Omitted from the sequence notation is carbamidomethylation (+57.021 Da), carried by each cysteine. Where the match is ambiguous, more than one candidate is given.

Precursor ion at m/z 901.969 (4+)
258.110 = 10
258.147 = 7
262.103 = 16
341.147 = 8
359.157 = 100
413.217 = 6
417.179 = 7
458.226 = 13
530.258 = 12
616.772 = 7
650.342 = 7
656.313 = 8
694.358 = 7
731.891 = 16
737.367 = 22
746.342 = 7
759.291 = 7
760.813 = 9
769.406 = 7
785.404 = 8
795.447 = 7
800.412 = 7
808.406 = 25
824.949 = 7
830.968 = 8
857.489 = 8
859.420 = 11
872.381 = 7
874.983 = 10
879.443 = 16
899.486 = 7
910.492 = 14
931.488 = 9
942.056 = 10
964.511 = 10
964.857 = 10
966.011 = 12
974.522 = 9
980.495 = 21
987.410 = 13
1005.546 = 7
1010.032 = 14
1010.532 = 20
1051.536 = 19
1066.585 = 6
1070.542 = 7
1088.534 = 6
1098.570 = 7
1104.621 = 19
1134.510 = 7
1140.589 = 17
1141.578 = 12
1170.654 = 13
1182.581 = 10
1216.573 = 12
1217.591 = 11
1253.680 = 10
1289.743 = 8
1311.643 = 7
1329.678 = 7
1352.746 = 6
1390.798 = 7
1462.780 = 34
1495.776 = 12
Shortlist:
* ASVPDGFLSELTQQLAQATGKPPQYIAVHVVPDQ | 90%
Chemical formula: C162H254N42O51 | Calculated monoisotopic mass: 3603.8573 Da | Share of listed intensity explained: 42% | Protein's organism: Homo sapiens | Precursor neutral mass: 3603.847 Da | Residues the ladder does not order: A1-V3, P4-T12, T19-K21, P22-Q24, Y25-V28, H29-V30, D33-Q34
Identified fragments:
m/z 262.103: y2 +DQ
m/z 359.157: y3 +P
m/z 458.226: y4 +V
m/z 694.358: y6 +HV
m/z 1140.589: y10
m/z 1462.780: y13 +PPQ
m/z 731.891: y13(2+)
m/z 874.983: y16(2+) +TGK
m/z 910.492: y17(2+) +A
m/z 974.522: y18(2+) +Q
m/z 1010.032: y19(2+) +A
m/z 1066.585: y20(2+) +L
m/z 258.147: b3 +ASV
m/z 1217.591: b12
m/z 341.147: y3-18
m/z 966.011: y18-17(2+)
m/z 656.313: b7-18
m/z 417.179: int(PDGF)
m/z 1010.532: y19(2+) M+1

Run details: Sample from Homo sapiens. The sample: material: lung tissue; clinical group: lung adenocarcinoma tumor; method: nanoLC-MS/MS, Q Exactive Plus, data-dependent, label-free. Fragmentation type: HCD.